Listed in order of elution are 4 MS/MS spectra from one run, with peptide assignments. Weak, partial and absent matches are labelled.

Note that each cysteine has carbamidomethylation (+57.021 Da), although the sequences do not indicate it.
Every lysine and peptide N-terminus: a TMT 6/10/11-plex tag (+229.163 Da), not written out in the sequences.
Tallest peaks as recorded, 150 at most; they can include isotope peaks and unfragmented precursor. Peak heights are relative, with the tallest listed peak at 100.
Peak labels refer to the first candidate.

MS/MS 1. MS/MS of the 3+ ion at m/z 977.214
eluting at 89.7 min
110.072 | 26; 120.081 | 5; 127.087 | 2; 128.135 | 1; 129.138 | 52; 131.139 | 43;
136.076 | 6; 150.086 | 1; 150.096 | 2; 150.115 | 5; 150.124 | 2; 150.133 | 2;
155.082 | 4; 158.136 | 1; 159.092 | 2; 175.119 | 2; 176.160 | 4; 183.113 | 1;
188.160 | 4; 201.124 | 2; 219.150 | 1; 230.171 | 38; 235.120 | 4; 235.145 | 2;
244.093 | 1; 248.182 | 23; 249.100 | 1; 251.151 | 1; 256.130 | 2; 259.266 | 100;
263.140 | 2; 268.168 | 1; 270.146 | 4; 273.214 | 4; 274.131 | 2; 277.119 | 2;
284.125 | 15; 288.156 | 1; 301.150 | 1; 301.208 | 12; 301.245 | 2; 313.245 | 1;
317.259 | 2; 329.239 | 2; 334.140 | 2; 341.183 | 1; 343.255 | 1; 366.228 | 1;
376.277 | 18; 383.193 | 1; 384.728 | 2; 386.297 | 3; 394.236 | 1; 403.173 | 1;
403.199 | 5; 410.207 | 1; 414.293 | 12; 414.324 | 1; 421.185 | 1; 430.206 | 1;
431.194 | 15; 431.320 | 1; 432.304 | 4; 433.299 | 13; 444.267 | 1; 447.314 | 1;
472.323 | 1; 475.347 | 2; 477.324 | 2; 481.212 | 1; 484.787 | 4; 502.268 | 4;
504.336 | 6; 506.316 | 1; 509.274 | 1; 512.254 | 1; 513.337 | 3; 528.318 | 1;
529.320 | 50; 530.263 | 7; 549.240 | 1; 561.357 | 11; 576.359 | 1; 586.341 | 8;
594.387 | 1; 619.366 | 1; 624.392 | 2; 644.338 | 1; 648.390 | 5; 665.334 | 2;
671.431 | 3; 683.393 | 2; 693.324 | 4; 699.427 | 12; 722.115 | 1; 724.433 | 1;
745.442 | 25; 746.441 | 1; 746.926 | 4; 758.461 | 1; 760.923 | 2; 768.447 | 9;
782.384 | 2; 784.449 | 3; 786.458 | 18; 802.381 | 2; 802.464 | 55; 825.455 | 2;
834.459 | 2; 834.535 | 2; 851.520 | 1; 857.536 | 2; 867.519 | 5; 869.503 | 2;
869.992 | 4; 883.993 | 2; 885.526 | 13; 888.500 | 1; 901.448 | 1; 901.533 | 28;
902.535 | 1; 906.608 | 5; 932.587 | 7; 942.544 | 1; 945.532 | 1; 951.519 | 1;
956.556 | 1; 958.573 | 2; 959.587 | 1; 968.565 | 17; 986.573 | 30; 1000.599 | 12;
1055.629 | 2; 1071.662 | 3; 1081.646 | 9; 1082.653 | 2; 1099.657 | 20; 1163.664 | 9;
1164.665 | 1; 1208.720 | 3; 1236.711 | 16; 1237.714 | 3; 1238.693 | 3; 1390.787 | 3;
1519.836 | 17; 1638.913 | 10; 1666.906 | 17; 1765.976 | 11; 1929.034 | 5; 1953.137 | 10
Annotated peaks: 376.277 y1 +K | 433.299 y2 +G | 504.336 y3 +A | 561.357 y4 +G | 648.390 y5 +S | 745.442 y6 +P | 802.464 y7 +G | 901.533 y8 +V | 1000.599 y9 +V | 1163.664 y10 +Y | 301.208 b1 +A | 414.293 b2 +L | 529.320 b3 +N[Deamidated] | 586.341 b4 +G | 699.427 b5 +I | 786.458 b6 +S | 885.526 b7 +V | 986.573 b8 +T | 1099.657 b9 +I | 1236.711 b10 +H | 1390.787 b12 +PG | 1519.836 b13 +E | 1666.906 b14 +F | 1765.976 b15 +V | 1929.034 b16 +Y | 784.449 y7-18 | 760.923 y13-18^2 | 768.447 b6-18 | 867.519 b7-18 | 968.565 b8-18 | 1081.646 b9-18 | 273.214 a1 | 386.297 a2 | 671.431 a5 | 758.461 a6 | 857.536 a7 | 958.573 a8 | 1071.662 a9 | 1208.720 a10 | 1638.913 a14 | 127.087 int(PG-28) | 155.082 int(PG) | 183.113 int(IS-18) | 201.124 int(IS) | 235.120 int(HP) | 235.145 int(VY-28) | 251.151 int(IH) | 263.140 int(VY) | 270.146 int(SVT-18) | 277.119 int(EF) | 284.125 int(PGE) | 288.156 int(SVT) | 334.140 int(GEF) | 341.183 int(VGPS) | 410.207 int(FVY) | 421.185 int(HPGE) | 431.194 int(PGEF) | 509.274 int(FVYV) | 530.263 int(PGEFV) | 693.324 int(PGEFVY) | 110.072 H immonium | 120.081 F immonium | 136.076 Y immonium | 230.171 cleaved tag | 128.135 reporter ion | 129.138 reporter ion | 131.139 reporter ion | 746.441 y6 M+1 | 902.535 y8 M+1 | 1082.653 b9-18 M+1 | 1164.665 y10 M+1 | 1237.714 b10 M+1
Candidates, best first:
1) ALN[Deamidated]GISVTIHPGEFVYVVGPSGAGK isolated at M+1 - good, 90%

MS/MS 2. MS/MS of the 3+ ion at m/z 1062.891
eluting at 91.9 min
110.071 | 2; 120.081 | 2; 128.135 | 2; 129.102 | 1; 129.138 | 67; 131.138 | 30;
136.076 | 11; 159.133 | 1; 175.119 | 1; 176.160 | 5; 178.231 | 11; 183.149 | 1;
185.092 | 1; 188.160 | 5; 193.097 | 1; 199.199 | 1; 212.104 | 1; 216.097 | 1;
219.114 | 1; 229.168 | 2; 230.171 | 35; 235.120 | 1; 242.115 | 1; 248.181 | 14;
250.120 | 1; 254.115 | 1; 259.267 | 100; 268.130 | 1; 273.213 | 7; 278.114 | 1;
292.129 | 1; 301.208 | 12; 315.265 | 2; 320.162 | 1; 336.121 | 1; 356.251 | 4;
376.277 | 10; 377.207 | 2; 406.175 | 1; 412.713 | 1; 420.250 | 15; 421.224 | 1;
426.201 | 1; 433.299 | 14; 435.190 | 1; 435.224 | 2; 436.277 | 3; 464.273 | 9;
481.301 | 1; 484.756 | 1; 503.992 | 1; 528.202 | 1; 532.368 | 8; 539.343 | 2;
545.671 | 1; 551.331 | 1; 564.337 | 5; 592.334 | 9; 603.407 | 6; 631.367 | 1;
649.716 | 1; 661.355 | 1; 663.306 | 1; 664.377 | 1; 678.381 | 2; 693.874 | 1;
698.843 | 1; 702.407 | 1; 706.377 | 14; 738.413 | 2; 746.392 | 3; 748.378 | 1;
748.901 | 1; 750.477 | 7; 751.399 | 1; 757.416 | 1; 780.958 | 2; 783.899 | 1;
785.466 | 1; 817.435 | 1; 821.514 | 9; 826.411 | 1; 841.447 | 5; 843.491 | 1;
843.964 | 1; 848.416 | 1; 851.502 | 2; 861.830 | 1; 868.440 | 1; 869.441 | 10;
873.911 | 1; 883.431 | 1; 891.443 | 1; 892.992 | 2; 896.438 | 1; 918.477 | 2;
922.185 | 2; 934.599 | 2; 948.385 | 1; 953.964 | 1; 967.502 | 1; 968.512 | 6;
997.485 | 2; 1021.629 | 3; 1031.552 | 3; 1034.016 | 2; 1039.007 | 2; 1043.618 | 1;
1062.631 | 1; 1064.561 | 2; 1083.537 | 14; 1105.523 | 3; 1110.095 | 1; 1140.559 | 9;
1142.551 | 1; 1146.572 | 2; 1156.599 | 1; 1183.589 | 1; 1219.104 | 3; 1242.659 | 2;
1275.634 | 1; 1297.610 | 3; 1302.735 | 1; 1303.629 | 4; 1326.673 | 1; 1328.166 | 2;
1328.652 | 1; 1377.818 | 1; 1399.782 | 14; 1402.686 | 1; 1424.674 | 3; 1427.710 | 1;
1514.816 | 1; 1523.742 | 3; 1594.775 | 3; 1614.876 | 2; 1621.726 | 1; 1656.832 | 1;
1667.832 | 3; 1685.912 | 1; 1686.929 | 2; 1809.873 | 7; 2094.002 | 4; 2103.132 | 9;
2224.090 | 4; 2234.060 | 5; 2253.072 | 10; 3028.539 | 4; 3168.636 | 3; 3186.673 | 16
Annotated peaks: -
Candidates, best first: unassigned

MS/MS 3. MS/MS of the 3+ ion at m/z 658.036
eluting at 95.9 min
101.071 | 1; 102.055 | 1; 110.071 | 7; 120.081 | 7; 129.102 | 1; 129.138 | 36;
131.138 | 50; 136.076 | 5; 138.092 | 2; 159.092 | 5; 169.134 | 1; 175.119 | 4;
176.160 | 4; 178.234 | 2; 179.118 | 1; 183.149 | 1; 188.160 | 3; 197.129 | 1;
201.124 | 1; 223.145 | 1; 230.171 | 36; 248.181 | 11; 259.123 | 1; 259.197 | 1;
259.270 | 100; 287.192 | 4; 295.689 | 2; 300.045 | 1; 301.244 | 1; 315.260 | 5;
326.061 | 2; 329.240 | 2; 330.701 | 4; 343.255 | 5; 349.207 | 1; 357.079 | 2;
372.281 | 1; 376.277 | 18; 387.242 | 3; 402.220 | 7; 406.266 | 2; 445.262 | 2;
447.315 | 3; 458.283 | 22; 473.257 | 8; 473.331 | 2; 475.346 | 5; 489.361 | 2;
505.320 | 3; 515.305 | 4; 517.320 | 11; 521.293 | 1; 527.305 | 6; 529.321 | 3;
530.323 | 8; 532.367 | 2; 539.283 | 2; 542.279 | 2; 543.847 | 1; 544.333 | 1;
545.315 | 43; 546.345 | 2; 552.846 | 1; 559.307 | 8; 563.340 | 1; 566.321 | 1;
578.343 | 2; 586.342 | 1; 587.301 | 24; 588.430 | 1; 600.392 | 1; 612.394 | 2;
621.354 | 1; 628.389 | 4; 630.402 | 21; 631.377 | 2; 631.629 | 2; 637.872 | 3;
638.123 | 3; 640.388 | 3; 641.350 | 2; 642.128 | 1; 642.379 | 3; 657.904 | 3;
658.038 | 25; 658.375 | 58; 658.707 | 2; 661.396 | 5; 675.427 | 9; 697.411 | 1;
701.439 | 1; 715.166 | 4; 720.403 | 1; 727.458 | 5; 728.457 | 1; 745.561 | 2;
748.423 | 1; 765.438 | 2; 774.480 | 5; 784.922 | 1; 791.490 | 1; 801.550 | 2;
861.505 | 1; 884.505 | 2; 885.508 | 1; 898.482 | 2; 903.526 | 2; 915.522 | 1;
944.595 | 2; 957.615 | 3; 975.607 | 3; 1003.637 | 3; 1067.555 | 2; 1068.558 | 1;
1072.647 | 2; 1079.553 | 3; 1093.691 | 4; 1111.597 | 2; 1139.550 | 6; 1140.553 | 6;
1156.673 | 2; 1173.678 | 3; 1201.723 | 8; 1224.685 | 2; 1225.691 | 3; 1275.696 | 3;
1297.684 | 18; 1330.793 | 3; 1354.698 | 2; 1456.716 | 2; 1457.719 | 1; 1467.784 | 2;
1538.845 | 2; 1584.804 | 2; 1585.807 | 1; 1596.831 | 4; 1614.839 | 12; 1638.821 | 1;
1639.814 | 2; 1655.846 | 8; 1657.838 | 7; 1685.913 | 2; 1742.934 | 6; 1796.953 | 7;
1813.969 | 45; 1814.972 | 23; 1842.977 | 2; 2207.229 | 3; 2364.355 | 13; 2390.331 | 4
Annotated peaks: 376.277 y1 +K | 505.320 y2 +E | 675.427 y4 +GI | 1111.597 y7 +WLD[Cation:Na] | 1224.685 y8 +L | 1538.845 y11 +SQV | 1685.913 y12 +F | 287.192 b1 +G | 521.293 b3 +FS | 748.423 b5 +QV | 861.505 b6 +L | 1297.684 b9 +WLD[Cation:Na] | 1354.698 b10 +G | 1467.784 b11 +I | 1596.831 b12 +E | 600.392 y3-18 | 259.197 a1 | 406.266 a2 | 658.038 precursor^3 | 101.071 Q immonium | 102.055 E immonium | 120.081 F immonium | 159.092 W immonium | 230.171 cleaved tag | 129.138 reporter ion | 131.138 reporter ion
Candidates, best first:
1) GFSQVLWLDGIEK with a sodium ion in place of a proton (+21.982 Da) (unlocalised) - tentative, 40%

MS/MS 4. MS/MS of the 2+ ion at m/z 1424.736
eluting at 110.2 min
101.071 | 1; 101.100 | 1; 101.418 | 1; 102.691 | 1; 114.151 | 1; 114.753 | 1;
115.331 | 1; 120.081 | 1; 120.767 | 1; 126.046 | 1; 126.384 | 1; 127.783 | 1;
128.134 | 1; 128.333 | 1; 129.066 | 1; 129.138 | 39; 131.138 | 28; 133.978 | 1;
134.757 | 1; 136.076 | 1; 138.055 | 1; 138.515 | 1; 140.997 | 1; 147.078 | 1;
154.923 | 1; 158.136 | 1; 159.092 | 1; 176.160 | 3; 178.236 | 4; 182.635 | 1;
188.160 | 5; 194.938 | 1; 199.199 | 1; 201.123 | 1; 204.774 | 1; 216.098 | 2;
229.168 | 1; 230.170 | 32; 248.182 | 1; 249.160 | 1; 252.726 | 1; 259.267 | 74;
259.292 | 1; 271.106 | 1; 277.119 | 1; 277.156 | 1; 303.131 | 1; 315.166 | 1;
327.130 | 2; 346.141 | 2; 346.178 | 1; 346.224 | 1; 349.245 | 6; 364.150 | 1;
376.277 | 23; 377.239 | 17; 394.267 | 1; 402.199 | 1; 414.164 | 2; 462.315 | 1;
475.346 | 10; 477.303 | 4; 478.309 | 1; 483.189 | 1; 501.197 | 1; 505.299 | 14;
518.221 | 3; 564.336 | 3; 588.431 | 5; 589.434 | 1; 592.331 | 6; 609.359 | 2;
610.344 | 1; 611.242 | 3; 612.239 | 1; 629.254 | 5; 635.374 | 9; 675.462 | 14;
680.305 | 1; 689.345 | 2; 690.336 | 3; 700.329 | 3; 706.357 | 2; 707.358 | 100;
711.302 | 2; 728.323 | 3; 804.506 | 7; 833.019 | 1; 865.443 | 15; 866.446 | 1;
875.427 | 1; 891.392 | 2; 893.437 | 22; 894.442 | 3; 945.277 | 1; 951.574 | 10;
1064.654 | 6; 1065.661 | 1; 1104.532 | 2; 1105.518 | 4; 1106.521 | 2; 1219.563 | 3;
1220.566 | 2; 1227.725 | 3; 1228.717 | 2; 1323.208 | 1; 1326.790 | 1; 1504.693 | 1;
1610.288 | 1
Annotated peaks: 376.277 y1 +K | 475.346 y2 +V | 588.431 y3 +L | 675.462 y4 +S | 804.506 y5 +E | 951.574 y6 +F | 1064.654 y7 +L | 1227.725 y8 +Y | 1326.790 y9 +V | 377.239 b1 +F | 505.299 b2 +Q | 592.331 b3 +S | 707.358 b4 +D | 893.437 b5 +W | 1105.518 b7 +PN[Deamidated] | 1219.563 b8 +N | 689.345 b4-18 | 690.336 b4-17 | 875.427 b5-18 | 349.245 a1 | 477.303 a2 | 564.336 a3 | 865.443 a5 | 201.123 int(SL) | 216.098 int(QS) | 249.160 int(YL-28) | 277.119 int(FE) | 277.156 int(YL) | 303.131 int(SSQ) | 315.166 int(SQV) | 327.130 int(PN[Deamidated]N) | 346.141 int(FES-18) | 364.150 int(FES) | 402.199 int(SSQV) | 414.164 int(PN[Deamidated]NS) | 501.197 int(PN[Deamidated]NSS) | 629.254 int(PN[Deamidated]NSSQ) | 101.071 Q immonium | 120.081 F immonium | 136.076 Y immonium | 159.092 W immonium | 230.170 cleaved tag | 128.134 reporter ion | 129.138 reporter ion | 131.138 reporter ion | 478.309 a2 M+1 | 589.434 y3 M+1 | 866.446 a5 M+1 | 894.442 b5 M+1 | 1065.661 y7 M+1 | 1106.521 b7 M+1 | 1220.566 b8 M+1
Candidates, best first:
1) FQSDWPN[Deamidated]NSSQVYLFESLVK isolated at M+1 - good, 85%

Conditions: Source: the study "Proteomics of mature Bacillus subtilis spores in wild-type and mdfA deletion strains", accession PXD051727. The sample was obtained from Bacillus subtilis PY79. Spores lysed in 8 M urea, reduced with TCEP, alkylated with chloroacetamide, digested with LysC and trypsin, C18 desalted, TMT10plex labelled, high-pH reversed-phase fractionated into 8 fractions; nano-UPLC C18 with Orbitrap Fusion Lumos HCD data-dependent acquisition. enzyme=trypsin.